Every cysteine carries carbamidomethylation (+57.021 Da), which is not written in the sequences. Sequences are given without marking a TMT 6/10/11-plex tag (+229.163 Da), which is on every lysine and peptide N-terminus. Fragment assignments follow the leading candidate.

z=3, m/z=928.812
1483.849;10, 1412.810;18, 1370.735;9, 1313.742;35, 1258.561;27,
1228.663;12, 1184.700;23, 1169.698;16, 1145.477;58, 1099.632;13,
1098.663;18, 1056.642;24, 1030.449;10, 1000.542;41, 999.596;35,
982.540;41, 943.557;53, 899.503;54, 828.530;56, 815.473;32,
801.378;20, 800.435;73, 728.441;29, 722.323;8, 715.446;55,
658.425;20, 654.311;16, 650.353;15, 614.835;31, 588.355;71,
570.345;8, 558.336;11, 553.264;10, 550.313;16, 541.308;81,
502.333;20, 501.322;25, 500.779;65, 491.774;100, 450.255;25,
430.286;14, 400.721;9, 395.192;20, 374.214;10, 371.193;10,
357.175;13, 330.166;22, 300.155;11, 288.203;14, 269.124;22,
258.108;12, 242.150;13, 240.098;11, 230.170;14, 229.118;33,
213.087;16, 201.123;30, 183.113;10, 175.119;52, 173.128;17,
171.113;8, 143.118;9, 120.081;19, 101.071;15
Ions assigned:
* 541.308 = y5-NH3
* 1145.477 = b7
* 175.119 = y1
* 999.596 = y10
* 815.473 = y8
* 728.441 = y7
* 1258.561 = b8
* 801.378 = b4
* 120.081 = Imm-F
* 1098.663 = y11
* 1169.698 = y12
* 654.311 = b3
* 101.071 = Imm-Q
* 230.170 = tag ion
* 357.175 = int. DIQ
* 242.150 = int. AAV
* 558.336 = y5
* 553.264 = b2
* 1030.449 = b6
* 374.214 = y3
Top hit: YCTFNDDIQGTAAVALSGLLAAQR
Confidence: 0.99
Formula: C118[13C]4H195N32[15N]O39S | Explained intensity: 30% | Cleavages seen: 14 of 23 | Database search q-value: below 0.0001 | Protein: Malic enzyme (Me2, A0A0G2K502) | Organism: Rattus norvegicus | Neutral mass: 2783.414 Da

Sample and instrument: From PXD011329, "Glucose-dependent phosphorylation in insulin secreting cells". Material from Rattus norvegicus was analysed. Sample conditions: strain: INS-1E; material: cell lysate; medium: Krebs-Ringer bicarbonate HEPES buffer; multiplexed conditions: high glucose 16.7 mM and low glucose 2.5 mM at 5, 30 and 60 min. Protein digestion was performed with trypsin. For these measurements the instrument was LTQ Orbitrap Elite.